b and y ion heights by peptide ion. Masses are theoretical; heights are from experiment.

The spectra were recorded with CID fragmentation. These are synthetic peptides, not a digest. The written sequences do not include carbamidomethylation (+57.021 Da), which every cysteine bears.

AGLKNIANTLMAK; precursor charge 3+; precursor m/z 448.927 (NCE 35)
129.066 1 b2
147.113 5 y1
175.099 1 y3(2+)
185.626 6 b4(2+)
218.150 8 y2
231.641 3 y4(2+)
242.150 11 b3
242.648 15 b5(2+)
282.165 4 y5(2+)
299.190 25 b6(2+)
334.708 100 b7(2+)
339.186 16 y6(2+)
349.190 29 y3
370.245 3 b4
374.705 20 y7(2+)
391.730 23 b8(2+)
431.247 36 y8(2+)
442.253 8 b9(2+)
462.274 37 y4
484.288 36 b5
488.268 2 y9(2+)
498.795 14 b10(2+)
552.316 24 y10(2+)
563.322 29 y5
564.316 15 b11(2+)
597.372 54 b6
599.834 25 b12(2+)
608.858 26 y11(2+)
637.368 13 y12(2+)
668.409 23 b7
677.365 71 y6
748.402 16 y7
782.452 9 b8

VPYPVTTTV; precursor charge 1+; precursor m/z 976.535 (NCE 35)
360.192 6 b3
421.229 3 y4
457.245 20 b4
556.313 26 b5
617.350 100 y6
657.361 11 b6
758.408 10 b7
780.414 33 y7
859.456 13 b8
877.467 24 y8

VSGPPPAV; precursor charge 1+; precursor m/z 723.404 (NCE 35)
286.176 6 y3
383.229 55 y4
438.235 8 b5
480.282 98 y5
535.287 2 b6
537.303 100 y6
606.325 48 b7
624.335 11 y7

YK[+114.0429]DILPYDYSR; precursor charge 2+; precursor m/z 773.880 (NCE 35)
262.151 1 y2
374.205 2 b5(2+)
400.682 2 y6(2+)
406.208 8 b2
422.732 2 b6(2+)
425.214 11 y3
457.224 2 y7(2+)
504.263 1 b7(2+)
513.766 3 y8(2+)
521.235 11 b3
540.241 3 y4
571.280 2 y9(2+)
634.320 20 b4
643.309 8 b9(2+)
692.349 8 y10(2+)
703.305 5 y5
747.404 69 b5
800.357 100 y6
844.456 2 b6
913.441 34 y7
1007.520 2 b7
1026.526 12 y8
1122.547 5 b8
1141.552 30 y9
1285.610 2 b9
1372.642 2 b10

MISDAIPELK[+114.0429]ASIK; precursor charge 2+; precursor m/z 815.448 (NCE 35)
418.266 2 y4
447.191 2 b4
500.295 10 y8(2+)
518.228 14 b5
556.837 1 y9(2+)
631.312 16 b6
649.869 1 y11(2+)
660.404 3 y5
693.385 6 y12(2+)
749.927 1 y13(2+)
773.488 3 y6
902.531 1 y7
970.491 1 b9
999.583 100 y8
1112.667 8 y9
1183.704 3 y10
1212.629 1 b10
1385.763 2 y12

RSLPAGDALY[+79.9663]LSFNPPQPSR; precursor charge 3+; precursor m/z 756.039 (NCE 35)
227.642 1 b4(2+)
262.151 2 y2
263.161 1 b5(2+)
292.661 4 y5(2+)
341.188 80 y6(2+)
349.185 2 b7(2+)
357.224 3 b3
359.204 35 y3
398.209 6 y7(2+)
441.246 1 b9(2+)
454.277 1 b4
471.743 5 y8(2+)
487.262 2 y4
515.259 3 y9(2+)
525.314 2 b5
562.760 29 b10(2+)
571.801 9 y10(2+)
582.336 1 b6
584.315 24 y5
619.302 10 b11(2+)
662.818 35 b12(2+)
681.368 100 y6
693.316 5 y11(2+)
697.363 8 b7
736.353 11 b13(2+)
749.858 1 y12(2+)
768.400 6 b8
785.377 6 y13(2+)
793.374 71 b14(2+)
795.411 33 y7
841.901 12 b15(2+)
842.890 2 y14(2+)
871.401 1 y15(2+)
881.484 13 b9
890.427 4 b16(2+)
906.919 3 y16(2+)
942.479 10 y8
954.456 50 b17(2+)
955.446 49 y17(2+)
1002.983 3 b18(2+)
1011.988 4 y18(2+)
1029.511 7 y9
1046.499 6 b19(2+)
1055.504 1 y19(2+)
1124.514 15 b10
1142.595 3 y10
1237.598 12 b11
1324.630 6 b12
1385.625 1 y11
1471.698 5 b13
1585.741 29 b14

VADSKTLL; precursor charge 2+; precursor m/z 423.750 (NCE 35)
132.102 4 y1
171.113 30 b2
245.186 2 y2
286.140 6 b3
346.234 4 y3
358.203 6 b7(2+)
373.172 2 b4
374.216 1 y7(2+)
474.329 3 y4
501.267 2 b5
561.361 10 y5
602.314 2 b6
676.388 100 y6
715.398 19 b7
747.425 17 y7

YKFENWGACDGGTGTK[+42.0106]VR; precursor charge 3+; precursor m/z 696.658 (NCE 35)
273.174 2 y4(2+)
274.187 12 y2
292.166 13 b2
301.685 2 y5(2+)
341.663 1 b5(2+)
352.208 4 y6(2+)
380.719 1 y7(2+)
409.230 2 y8(2+)
439.234 5 b3
444.293 16 y3
466.743 2 y9(2+)
498.732 3 b8(2+)
545.341 24 y4
546.759 36 y10(2+)
568.277 16 b4
578.748 8 b9(2+)
582.277 9 y11(2+)
602.362 100 y5
610.788 27 y12(2+)
636.261 47 b10(2+)
664.772 26 b11(2+)
682.320 18 b5
703.410 17 y6
743.806 40 b13(2+)
760.431 30 y7
772.317 8 b14(2+)
817.453 29 y8
822.841 5 b15(2+)
825.370 3 y15(2+)
868.399 34 b6
898.905 36 y16(2+)
907.894 9 b16(2+)
925.420 12 b7
932.480 23 y9
957.428 12 b17(2+)
962.952 4 y17(2+)
996.457 23 b8
1092.510 7 y10
1156.488 7 b9
1163.547 2 y11
1220.569 2 y12
1271.515 9 b10
1328.536 4 b11
1385.558 3 b12
1486.606 1 b13

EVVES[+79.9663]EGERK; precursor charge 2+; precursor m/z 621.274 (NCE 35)
229.118 47 b2
303.214 89 y2
309.664 57 y5(2+)
328.187 30 b3
393.163 3 y6(2+)
432.257 8 y3
457.229 35 b4
489.278 96 y4
507.219 100 y8(2+)
548.221 10 b9(2+)
556.753 36 y9(2+)
785.319 84 y6
810.292 2 b7
914.362 53 y7
939.334 10 b8
1013.430 29 y8
1095.435 32 b9
1112.498 7 y9

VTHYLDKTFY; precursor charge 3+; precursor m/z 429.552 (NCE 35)
182.081 30 y1
201.123 2 b2
307.668 5 b5(2+)
329.150 7 y2
338.182 10 b3
365.182 3 b6(2+)
393.705 3 y6(2+)
475.237 7 y7(2+)
501.246 7 b4
553.287 59 b9(2+)
558.292 10 y4
594.290 100 y9(2+)
614.330 7 b5
673.319 43 y5
729.357 5 b6
786.403 8 y6
857.452 3 b7
949.467 13 y7

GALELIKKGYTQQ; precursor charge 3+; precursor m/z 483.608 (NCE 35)
147.076 4 y1
242.150 1 b3
371.193 1 b4
427.279 1 b8(2+)
455.790 2 b9(2+)
537.321 3 b10(2+)
539.246 2 y4
587.845 6 b11(2+)
596.267 4 y5
597.361 3 b6
604.338 5 y10(2+)
651.874 100 b12(2+)
660.880 27 y11(2+)

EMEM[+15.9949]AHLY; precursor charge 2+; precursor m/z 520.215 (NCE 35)
182.081 33 y1
261.090 4 b2
295.165 13 y2
325.652 2 y5(2+)
373.136 5 b6(2+)
390.133 52 b3
429.678 20 b7(2+)
432.224 46 y3
455.694 8 y7(2+)
503.261 100 y4
537.168 2 b4
608.205 2 b5
650.297 48 y5
745.264 3 b6
779.339 26 y6
858.348 19 b7

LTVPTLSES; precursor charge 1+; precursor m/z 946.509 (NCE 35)
512.308 5 b5
625.392 17 b6
633.309 100 y6
712.424 5 b7
732.377 15 y7
841.467 16 b8